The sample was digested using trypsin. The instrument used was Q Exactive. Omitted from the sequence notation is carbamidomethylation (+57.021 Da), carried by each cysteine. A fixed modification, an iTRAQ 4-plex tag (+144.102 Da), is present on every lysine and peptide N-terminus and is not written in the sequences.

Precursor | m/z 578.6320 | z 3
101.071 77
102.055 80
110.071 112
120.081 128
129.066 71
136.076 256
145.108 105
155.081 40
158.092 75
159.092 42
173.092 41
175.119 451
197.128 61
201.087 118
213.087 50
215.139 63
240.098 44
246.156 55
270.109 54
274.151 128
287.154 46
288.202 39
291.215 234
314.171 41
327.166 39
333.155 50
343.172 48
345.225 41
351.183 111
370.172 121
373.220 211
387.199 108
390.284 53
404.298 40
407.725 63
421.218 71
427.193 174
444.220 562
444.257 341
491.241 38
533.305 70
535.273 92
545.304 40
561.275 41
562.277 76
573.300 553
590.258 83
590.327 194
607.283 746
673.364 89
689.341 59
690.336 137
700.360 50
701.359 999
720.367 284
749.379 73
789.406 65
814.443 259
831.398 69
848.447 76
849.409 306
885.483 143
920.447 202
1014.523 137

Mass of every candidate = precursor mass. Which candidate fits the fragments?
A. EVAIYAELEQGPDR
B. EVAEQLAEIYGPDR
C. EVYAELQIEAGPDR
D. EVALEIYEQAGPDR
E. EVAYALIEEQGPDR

B. Match counts for b and y ions: 6 for A, 15 for B, 5 for C, 6 for D and 6 for E.

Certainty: 99%
Assigned peaks: [(101.07, "Q immonium"), (102.06, "E immonium"), (136.08, "Y immonium"), (145.11, "whole tag"), (155.08, "internal-GP"), (158.09, "y1-NH3"), (173.09, "internal-AE-CO"), (175.12, "y1"), (201.09, "internal-AE"), (213.09, "internal-PD"), (246.16, "a1"), (270.11, "internal-GPD"), (274.15, "b1"), (314.17, "internal-LAE"), (345.23, "a2"), (370.17, "y3-NH3"), (373.22, "b2"), (387.20, "y3"), (427.19, "y4-NH3"), (444.22, "y4"), (444.26, "b3"), (545.30, "a4"), (573.30, "b4"), (590.26, "y5-NH3"), (607.28, "y5"), (673.36, "a5"), (701.36, "b5"), (720.37, "y6"), (814.44, "b6"), (831.40, "y7-H2O"), (849.41, "y7"), (885.48, "b7"), (920.45, "y8"), (1014.52, "b8")]